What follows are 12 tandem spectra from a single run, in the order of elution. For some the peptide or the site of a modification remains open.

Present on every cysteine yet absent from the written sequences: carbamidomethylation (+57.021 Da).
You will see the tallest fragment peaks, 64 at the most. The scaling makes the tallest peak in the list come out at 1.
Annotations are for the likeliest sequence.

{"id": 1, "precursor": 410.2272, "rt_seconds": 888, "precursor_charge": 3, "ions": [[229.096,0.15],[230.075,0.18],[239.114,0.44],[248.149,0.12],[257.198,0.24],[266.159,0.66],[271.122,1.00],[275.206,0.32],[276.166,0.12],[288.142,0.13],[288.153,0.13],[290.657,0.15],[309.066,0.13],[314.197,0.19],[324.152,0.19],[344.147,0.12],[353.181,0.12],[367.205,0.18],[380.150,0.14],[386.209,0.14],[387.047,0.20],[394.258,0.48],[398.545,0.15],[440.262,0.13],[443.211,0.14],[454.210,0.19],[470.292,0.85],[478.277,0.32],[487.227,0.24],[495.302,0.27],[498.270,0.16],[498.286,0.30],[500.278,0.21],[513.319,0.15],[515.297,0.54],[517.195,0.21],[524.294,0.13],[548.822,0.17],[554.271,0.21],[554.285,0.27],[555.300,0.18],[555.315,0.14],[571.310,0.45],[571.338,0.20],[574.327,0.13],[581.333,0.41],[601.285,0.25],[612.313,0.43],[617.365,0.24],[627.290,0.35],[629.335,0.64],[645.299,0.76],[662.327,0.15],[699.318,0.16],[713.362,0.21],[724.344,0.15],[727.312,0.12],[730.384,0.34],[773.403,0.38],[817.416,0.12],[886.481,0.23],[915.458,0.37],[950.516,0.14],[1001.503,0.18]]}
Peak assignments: {"y3-H2O": 394.258, "b5": 571.310, "y6": 773.403, "y2": 275.206, "y4-NH3": 478.277, "y4": 495.302, "b5-NH3": 554.285, "y2-H2O": 257.198, "y7": 886.481, "y8": 1001.503, "b7": 817.416}
Best match: KVDIDYT[Dehydrated]HKK
P(correct): 45%

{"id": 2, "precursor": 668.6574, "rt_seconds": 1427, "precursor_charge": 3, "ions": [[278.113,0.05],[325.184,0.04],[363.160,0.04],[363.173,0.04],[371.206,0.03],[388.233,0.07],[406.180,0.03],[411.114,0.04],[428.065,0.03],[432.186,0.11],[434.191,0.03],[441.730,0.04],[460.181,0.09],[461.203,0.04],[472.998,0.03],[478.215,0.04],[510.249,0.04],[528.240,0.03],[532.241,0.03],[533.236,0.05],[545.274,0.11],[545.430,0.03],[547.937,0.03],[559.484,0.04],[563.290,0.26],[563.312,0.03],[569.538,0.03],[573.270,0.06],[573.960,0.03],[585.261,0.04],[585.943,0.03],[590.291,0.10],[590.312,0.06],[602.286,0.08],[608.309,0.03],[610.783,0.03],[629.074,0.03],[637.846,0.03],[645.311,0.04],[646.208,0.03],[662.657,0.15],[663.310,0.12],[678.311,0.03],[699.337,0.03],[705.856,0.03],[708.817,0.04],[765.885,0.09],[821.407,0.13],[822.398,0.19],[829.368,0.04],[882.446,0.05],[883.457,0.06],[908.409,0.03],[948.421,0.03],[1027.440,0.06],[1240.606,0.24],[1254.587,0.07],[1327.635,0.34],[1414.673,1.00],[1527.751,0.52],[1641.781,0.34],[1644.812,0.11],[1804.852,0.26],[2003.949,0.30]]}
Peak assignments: {"y14": 1414.673, "y15": 1527.751, "y13": 1327.635, "y16": 1641.781, "prec": 2003.949, "y11^2": 563.290, "y17": 1804.852, "y12": 1240.606, "prec-H2O^3": 662.657, "y16^2": 821.407, "b6": 590.291, "b5-NH3": 460.181, "y4": 388.233, "b6-NH3": 573.270, "y9 13C": 883.457, "int. YN": 278.113, "y9": 882.446, "b4": 363.173, "y9^2": 441.730, "y14-NH3^2": 699.337, "y4-NH3": 371.206, "b10-H2O": 948.421}
Best match: AGAYNLSSDSRPPNAN[Deamidated]GVGR
P(correct): 80%
Could also be: AGAYNLSSDSRPPN[Deamidated]ANGVGR, probability 5%
These differ only in where the modification sits.
From protein: TonB-dependent receptor (CCNA_01042, A0A0H3C705)

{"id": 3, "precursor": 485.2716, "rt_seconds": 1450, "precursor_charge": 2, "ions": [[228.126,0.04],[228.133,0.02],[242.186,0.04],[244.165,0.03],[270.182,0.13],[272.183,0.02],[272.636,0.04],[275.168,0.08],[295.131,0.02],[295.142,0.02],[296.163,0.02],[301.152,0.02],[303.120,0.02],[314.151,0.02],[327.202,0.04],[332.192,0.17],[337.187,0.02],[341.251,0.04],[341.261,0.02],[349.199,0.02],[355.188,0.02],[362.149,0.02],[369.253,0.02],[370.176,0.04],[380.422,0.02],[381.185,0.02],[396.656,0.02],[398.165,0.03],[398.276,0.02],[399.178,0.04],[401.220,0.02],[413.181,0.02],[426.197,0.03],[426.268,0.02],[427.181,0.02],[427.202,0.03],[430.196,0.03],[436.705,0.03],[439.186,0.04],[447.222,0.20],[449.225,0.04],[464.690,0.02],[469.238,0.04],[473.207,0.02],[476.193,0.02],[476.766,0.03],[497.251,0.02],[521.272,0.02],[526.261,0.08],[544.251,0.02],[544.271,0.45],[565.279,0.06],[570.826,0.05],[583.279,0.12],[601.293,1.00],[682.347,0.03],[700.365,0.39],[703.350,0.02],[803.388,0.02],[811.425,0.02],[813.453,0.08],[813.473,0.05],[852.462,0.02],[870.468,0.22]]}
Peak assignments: {"y7": 601.293, "y6": 544.271, "y8": 700.365, "y10": 870.468, "y5": 447.222, "y4": 332.192, "b3": 270.182, "y3": 275.168, "y9": 813.453, "int. GLVG": 327.202, "a3": 242.186, "y6^2": 272.636, "y5-NH3": 430.196, "prec-NH3^2": 476.766, "int. PN[Deamidated]GAG": 398.165, "y7^2": 301.152, "b4": 369.253, "a5": 398.276, "b5": 426.268}
Best match: VGLVGPN[Deamidated]GAGK
P(correct): 99%
PTMs: deamidation on N7; Chemical formula: C42H72N12O14; Explained intensity: 69%; From protein: Probable ATP-binding protein YbiT (CCNA_01050, A0A0H3C5C8); Order not shown by the fragments: A9-K11

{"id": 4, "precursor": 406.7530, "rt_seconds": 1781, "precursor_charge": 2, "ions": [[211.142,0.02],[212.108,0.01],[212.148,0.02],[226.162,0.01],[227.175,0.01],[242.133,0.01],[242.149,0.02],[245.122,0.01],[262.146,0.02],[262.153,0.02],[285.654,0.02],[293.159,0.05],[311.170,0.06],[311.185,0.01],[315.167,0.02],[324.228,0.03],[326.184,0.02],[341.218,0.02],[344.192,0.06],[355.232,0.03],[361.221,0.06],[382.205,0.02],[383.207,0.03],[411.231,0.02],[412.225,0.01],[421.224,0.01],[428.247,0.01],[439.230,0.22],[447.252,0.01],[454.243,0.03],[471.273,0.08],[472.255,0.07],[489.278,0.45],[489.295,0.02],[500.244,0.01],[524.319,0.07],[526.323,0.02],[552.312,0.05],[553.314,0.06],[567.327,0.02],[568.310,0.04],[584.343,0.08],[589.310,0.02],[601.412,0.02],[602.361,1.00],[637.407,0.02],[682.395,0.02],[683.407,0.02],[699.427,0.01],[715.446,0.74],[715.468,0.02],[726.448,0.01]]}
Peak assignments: {"y5": 602.361, "y6": 715.446, "y4": 489.278, "y4-H2O": 471.273, "y4-NH3": 472.255, "y3-NH3": 344.192, "y3": 361.221, "int. LIQ": 355.232, "b3": 324.228, "b2": 211.142, "int. IQV": 341.218, "y2": 262.153, "int. QVS": 315.167, "int. IQ": 242.149, "int. LI": 227.175, "y2-NH3": 245.122}
Best match: PLIQVSR
P(correct): 90%
Could also be: PLLQVSR, probability 5%
The sequence fits with Ile and with Leu.
PTMs: none; Chemical formula: C36H65N11O10; Explained intensity: 71%; From protein: TonB-dependent outer membrane receptor ChvT (chvT, A0A0H3CCA6); Order not shown by the fragments: S6-R7

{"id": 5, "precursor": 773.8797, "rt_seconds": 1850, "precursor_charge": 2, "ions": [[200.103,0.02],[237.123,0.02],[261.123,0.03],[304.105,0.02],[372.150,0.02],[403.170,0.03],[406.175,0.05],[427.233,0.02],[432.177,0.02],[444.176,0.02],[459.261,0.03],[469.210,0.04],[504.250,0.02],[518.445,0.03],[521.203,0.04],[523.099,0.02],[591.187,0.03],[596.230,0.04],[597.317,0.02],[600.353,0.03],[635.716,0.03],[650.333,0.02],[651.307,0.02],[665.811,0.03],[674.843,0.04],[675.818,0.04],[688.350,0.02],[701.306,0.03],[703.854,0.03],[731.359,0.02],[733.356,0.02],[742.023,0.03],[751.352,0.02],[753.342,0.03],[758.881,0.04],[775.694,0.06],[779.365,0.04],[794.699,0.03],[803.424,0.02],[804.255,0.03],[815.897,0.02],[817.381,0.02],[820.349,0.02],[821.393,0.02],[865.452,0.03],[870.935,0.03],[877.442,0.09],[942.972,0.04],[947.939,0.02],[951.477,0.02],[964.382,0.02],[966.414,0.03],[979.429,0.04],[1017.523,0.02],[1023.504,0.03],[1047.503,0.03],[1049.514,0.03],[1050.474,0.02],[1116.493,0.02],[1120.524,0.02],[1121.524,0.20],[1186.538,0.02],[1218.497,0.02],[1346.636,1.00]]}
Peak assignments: {"y12": 1346.636, "y10": 1121.524, "y6": 779.365, "int. QAGD": 372.150, "b8-NH3": 751.352, "y9": 1050.474, "y5": 651.307, "y4": 504.250, "int. QA": 200.103}
Best match: SIPQAGDVQFQ[Deamidated]EAR
P(correct): 30%

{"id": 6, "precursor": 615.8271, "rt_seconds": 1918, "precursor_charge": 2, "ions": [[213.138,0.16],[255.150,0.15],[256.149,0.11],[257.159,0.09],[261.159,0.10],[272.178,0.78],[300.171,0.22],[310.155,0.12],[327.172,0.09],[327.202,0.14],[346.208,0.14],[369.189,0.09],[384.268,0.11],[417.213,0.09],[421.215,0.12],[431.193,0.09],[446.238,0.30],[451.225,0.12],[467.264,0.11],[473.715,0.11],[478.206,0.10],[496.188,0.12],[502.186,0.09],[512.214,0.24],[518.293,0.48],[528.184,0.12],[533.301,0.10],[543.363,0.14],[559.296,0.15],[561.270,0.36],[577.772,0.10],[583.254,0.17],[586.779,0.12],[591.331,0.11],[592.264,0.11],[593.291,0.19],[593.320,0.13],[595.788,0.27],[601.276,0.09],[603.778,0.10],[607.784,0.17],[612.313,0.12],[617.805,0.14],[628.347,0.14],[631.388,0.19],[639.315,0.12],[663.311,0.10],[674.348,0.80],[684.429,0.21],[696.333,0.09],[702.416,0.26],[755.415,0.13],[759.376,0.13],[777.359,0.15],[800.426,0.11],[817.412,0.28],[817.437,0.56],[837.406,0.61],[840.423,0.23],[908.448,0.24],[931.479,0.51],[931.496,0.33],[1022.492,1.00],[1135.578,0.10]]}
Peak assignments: {"a2": 272.178, "y8": 817.437, "y9": 931.479, "y5": 518.293, "y7": 702.416, "b4-NH3": 512.214, "b2": 300.171, "y6": 631.388, "b5-NH3": 583.254, "y3": 346.208, "y8-NH3": 800.426, "y2-H2O": 257.159, "b6-NH3": 696.333}
Best match: WLNN[Deamidated]AIATAQK
P(correct): 95%
PTMs: deamidation on N4; Chemical formula: C55H87N15O17; Explained intensity: 29%; From protein: Protein translocase subunit SecA (secA, B8H392); Order not shown by the fragments: W1-L2, A7-T8, A9-K11

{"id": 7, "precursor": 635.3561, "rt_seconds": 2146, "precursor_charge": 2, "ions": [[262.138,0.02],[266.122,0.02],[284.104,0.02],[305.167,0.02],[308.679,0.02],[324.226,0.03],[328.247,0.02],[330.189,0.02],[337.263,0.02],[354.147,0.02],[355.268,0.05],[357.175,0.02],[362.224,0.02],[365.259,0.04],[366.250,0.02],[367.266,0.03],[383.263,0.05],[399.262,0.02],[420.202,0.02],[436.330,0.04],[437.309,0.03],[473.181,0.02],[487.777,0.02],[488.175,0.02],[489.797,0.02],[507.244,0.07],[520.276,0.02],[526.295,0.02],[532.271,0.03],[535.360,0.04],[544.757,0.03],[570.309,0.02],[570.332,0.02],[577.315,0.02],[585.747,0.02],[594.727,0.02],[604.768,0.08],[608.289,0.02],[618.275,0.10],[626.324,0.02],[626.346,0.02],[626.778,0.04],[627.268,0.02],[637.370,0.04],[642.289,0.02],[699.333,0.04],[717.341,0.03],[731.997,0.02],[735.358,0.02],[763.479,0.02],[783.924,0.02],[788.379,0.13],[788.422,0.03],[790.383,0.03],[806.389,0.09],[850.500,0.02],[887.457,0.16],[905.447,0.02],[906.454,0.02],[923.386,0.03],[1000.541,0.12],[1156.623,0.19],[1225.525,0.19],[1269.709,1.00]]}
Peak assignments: no ion series assigned
Best match: unidentified

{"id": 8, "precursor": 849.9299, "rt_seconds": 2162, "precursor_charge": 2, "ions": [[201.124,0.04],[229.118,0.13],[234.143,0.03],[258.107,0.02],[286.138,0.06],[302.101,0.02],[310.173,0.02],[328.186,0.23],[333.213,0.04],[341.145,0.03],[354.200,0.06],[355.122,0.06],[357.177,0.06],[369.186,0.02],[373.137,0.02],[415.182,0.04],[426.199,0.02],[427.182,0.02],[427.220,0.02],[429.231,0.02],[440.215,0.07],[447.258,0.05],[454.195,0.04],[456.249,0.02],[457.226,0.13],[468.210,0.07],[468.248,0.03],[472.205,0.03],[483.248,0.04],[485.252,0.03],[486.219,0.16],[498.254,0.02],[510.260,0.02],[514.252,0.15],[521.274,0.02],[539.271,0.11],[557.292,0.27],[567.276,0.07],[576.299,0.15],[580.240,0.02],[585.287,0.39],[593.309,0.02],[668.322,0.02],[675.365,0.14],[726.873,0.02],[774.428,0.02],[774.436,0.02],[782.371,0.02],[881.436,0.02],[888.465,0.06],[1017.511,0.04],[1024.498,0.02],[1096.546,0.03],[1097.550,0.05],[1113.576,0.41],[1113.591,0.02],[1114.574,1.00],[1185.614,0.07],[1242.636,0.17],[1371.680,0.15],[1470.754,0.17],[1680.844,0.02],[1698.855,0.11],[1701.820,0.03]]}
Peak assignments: {"y10": 1114.574, "b6": 585.287, "a6": 557.292, "b3": 328.186, "y12": 1242.636, "y14": 1470.754, "y5": 576.299, "b5": 514.252, "y13": 1371.680, "y6": 675.365, "b4": 457.226, "b2": 229.118, "prec": 1698.855, "int. PQ[Deamidated]NV": 440.215, "y11": 1185.614, "b6-H2O": 567.276, "y8": 888.465, "int. VEGA": 357.177, "int. VEG": 286.138, "y10-NH3": 1097.550, "y4": 447.258, "a2": 201.124, "y3": 333.213, "y9": 1017.511, "y2": 234.143, "y10-H2O": 1096.546, "int. PQ[Deamidated]N": 341.145, "y11^2": 593.309, "int. PQ[Deamidated]NVVE": 668.322, "a4": 429.231, "b10": 1024.498, "int. EGA": 258.107, "b3-H2O": 310.173, "y7": 774.436, "y14-H2O^2": 726.873}
Best match: DLVEGAPQ[Deamidated]NVVENVSK
P(correct): 85%
Could also be: DLVEGAPQN[Deamidated]VVENVSK, probability 15%
These differ only in where the modification sits.
PTMs: deamidation on Q8; Chemical formula: C72H119N19O28; Explained intensity: 74%; From protein: Large ribosomal subunit protein bL12 (rplL, B8GZW2); Order not shown by the fragments: D1-L2, S15-K16

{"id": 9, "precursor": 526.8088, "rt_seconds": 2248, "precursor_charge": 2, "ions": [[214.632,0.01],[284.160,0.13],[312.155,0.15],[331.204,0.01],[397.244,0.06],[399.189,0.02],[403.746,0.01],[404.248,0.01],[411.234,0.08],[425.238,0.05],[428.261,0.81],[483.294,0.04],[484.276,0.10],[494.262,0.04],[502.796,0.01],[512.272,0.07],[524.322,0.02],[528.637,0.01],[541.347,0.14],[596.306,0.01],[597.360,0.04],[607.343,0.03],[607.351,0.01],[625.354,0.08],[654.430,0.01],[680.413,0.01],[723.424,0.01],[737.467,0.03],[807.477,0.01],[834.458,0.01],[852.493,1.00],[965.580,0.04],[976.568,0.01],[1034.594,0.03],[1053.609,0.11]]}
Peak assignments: {"y8": 852.493, "y4": 428.261, "int. IDT[Dehydrated]": 312.155, "y5": 541.347, "a5": 484.276, "b6": 625.354, "y4-NH3": 411.234, "b5": 512.272, "int. IDT[Dehydrated]L": 425.238, "a6": 597.360, "b5-H2O": 494.262, "y9": 965.580, "y9^2": 483.294, "y7": 737.467, "b6-H2O": 607.343, "b4": 399.189, "y5-NH3": 524.322, "y6": 654.430}
Best match: SIDT[Dehydrated]LIPVGR
P(correct): 75%
Could also be: SID[Dehydrated]TLIPVGR, probability 15%
These differ only in where the modification sits.
From protein: ATP synthase subunit alpha (atpA, B8H5I2)

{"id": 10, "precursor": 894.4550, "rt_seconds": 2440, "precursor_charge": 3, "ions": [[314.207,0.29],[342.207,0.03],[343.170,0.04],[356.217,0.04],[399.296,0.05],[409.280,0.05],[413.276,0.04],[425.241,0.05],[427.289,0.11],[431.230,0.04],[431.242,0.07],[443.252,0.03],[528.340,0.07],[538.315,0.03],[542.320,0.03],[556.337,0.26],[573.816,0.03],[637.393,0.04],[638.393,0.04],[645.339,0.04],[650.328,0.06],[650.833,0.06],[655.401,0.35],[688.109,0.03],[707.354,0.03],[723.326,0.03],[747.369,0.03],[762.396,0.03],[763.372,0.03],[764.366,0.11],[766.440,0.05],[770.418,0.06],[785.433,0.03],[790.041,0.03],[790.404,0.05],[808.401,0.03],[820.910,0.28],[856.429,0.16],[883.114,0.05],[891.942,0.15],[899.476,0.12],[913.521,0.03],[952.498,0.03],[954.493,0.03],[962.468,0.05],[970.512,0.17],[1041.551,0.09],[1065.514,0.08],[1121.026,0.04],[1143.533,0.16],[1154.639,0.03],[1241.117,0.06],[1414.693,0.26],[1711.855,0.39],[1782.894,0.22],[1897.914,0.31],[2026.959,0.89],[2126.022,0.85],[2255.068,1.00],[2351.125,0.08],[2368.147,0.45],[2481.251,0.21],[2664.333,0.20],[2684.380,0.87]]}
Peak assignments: {"y21": 2255.068, "y19": 2026.959, "y20": 2126.022, "y22": 2368.147, "y16": 1711.855, "b6": 655.401, "y18": 1897.914, "b3": 314.207, "y15^2": 820.910, "b5": 556.337, "y17": 1782.894, "y23": 2481.251, "b9": 970.512, "y11": 1143.533, "y16^2": 856.429, "y17^2": 891.942, "b8": 899.476, "y14^2": 764.366, "b4": 427.289, "b10": 1041.551, "y22-NH3": 2351.125, "a5": 528.340, "y4": 431.242, "y23^2": 1241.117, "y12^2 13C": 650.833, "y12^2": 650.328, "b4-H2O": 409.280, "b7-H2O": 766.440, "a4": 399.296, "y3-NH3": 343.170, "b6-H2O": 637.393, "y6": 645.339, "int. LLE": 356.217, "b9-H2O": 952.498, "y13^2": 707.354, "b11": 1154.639, "b5-H2O": 538.315}
Best match: SLLLEVEDAALNNRPNDATVDAQGR
P(correct): 99%
PTMs: none; Chemical formula: C111H185N35O42; Explained intensity: 76%; From protein: D-xylonolactone lactonase (xylC, Q9A9Z1); Order not shown by the fragments: S1-L2, P15-T19, V20-D21, A22-R25

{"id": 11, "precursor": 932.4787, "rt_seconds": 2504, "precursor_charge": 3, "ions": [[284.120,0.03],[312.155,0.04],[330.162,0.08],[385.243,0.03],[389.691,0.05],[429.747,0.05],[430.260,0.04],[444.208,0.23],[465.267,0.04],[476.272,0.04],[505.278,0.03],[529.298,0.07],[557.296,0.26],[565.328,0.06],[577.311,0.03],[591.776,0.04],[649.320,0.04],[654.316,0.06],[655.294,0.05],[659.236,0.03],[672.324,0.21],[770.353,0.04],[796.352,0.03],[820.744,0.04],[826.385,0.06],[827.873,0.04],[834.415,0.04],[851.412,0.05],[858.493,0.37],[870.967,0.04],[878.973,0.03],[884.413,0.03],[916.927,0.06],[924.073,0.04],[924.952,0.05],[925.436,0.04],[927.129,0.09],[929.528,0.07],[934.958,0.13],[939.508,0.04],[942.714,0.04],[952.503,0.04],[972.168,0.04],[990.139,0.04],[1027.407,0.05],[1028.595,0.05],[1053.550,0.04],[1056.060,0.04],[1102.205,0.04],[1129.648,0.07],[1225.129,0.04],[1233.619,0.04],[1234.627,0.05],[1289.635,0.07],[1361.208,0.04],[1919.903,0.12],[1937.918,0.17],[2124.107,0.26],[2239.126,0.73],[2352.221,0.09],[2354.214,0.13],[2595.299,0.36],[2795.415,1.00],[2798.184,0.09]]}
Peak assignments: {"prec": 2795.415, "y22": 2239.126, "y8": 858.493, "y25": 2595.299, "y21": 2124.107, "b5": 557.296, "b4": 444.208, "b6": 672.324, "b19": 1937.918, "b19-H2O": 1919.903, "y23": 2352.221, "b3": 330.162, "y9": 929.528, "y25-NH3^2": 1289.635, "a5": 529.298, "y11": 1129.648, "y11^2": 565.328, "b6-H2O": 654.316, "b18-H2O^2": 924.952, "y10": 1028.595, "b6-NH3": 655.294, "y8^2": 429.747, "y4": 476.272, "y19-H2O^2": 939.508, "y9^2": 465.267, "b3-H2O": 312.155, "y24-NH3^2": 1225.129, "y24^2": 1233.619, "y21-H2O^2": 1053.550, "b18-NH3^2": 925.436, "b17^2": 884.413, "int. ITVA": 385.243, "y5": 577.311}
Best match: SIENIDPMGVHTGDSITVAPALTLTDK
P(correct): 90%
PTMs: none; Chemical formula: C120H199N31O43S; Explained intensity: 76%; From protein: Carbamoyl phosphate synthase large chain (carB, Q9A4D6); Order not shown by the fragments: S1-I2, P7-I16, P20-L22, L24-K27

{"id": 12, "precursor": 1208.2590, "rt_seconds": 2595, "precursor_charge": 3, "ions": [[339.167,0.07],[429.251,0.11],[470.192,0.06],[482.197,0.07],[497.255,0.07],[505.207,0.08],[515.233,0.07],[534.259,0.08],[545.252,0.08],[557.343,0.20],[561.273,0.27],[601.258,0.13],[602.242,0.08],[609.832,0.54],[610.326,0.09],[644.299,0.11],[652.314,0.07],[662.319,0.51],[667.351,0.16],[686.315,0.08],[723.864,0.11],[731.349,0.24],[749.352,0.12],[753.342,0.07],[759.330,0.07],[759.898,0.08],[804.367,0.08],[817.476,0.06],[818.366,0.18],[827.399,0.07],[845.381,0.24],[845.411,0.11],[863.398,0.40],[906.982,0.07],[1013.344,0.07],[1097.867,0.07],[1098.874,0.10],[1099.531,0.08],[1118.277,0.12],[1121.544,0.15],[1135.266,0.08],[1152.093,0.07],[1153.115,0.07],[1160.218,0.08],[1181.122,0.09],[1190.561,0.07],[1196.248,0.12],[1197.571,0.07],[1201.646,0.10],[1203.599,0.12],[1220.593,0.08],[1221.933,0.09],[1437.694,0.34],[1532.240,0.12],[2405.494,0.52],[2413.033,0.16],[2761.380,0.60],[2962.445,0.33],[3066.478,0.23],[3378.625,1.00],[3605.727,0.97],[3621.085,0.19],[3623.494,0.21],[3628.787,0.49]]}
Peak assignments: {"y31": 3378.625, "y11^2": 609.832, "b6": 662.319, "b8": 863.398, "y26^2": 1437.694, "b5": 561.273, "b7-H2O": 731.349, "b8-H2O": 845.381, "b28": 3066.478, "y5": 557.343, "y12^2": 667.351, "b7": 749.352, "b6-H2O": 644.299, "y4": 429.251, "y17-H2O^2": 906.982, "y21^2": 1152.093}
Best match: MISQTTSNPCSISQWAALEALN[Deamidated]GTQDFIKPNAK
P(correct): 70%
Could also be: MISQTTSNPCSISQWAALEALNGTQ[Deamidated]DFIKPNAK, probability 15%
These differ only in where the modification sits.
From protein: Aminotransferase (CCNA_01603, A0A0H3C8I0)

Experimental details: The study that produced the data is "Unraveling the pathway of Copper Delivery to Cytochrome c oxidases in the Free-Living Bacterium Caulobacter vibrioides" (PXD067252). Sample: Caulobacter vibrioides NA1000. Sample details: strain: NA1000; material: whole cells. Proteolytic enzyme: trypsin. The instrument used was timsTOF Pro.